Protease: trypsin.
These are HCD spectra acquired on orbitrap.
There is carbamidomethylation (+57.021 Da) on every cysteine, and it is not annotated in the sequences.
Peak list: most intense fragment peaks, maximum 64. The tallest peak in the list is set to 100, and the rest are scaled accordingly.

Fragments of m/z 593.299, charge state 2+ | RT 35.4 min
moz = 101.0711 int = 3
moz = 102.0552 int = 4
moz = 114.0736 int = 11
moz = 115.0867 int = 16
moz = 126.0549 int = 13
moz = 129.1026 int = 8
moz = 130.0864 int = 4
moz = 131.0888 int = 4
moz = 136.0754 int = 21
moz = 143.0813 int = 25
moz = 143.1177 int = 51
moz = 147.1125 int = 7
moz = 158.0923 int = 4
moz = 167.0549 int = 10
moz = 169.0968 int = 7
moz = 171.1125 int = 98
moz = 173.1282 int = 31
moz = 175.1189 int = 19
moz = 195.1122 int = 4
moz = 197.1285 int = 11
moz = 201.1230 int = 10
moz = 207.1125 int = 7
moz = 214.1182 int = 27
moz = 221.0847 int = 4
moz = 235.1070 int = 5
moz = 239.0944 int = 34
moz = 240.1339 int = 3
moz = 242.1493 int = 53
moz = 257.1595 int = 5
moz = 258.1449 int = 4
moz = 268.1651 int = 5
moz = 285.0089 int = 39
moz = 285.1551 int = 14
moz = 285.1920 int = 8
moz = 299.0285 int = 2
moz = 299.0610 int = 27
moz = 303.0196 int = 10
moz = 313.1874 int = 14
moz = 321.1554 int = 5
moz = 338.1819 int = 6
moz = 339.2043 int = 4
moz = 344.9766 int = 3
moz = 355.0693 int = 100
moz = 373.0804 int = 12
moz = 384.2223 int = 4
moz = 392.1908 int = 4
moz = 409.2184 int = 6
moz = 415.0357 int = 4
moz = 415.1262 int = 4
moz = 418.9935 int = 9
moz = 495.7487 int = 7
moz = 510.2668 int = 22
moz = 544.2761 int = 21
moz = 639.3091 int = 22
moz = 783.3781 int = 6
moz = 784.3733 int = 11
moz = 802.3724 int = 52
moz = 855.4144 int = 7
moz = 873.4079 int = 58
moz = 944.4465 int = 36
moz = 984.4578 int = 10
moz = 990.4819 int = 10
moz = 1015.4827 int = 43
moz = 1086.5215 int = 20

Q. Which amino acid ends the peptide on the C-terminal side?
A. The residue is arginine (R).

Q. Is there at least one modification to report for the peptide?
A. No, nothing to report.

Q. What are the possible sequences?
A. VAAAAYETAYR
Confidence: 0.99
Other possibilities: none close

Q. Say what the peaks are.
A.
- 175.1189: y1
- 338.1819: y2
- 409.2184: y3
- 510.2668: y4
- 639.3091: y5
- 802.3724: y6
- 873.4079: y7
- 944.4465: y8
- 1015.4827: y9
- 1086.5215: y10
- 171.1125: b2
- 242.1493: b3
- 313.1874: b4
- 384.2223: b5
- 158.0923: y1-NH3
- 321.1554: y2-NH3
- 392.1908: y3-NH3
- 143.1177: a2
- 285.1920: a4
- 115.0867: int. AA-CO
- 143.0813: int. AA
- 207.1125: int. AY-CO
- 214.1182: int. AAA
- 235.1070: int. AY
- 285.1551: int. AAAA
- 102.0552: immonium E
- 136.0754: immonium Y

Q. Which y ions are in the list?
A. y1, y2, y3, y4, y5, y6, y7, y8, y9 and y10.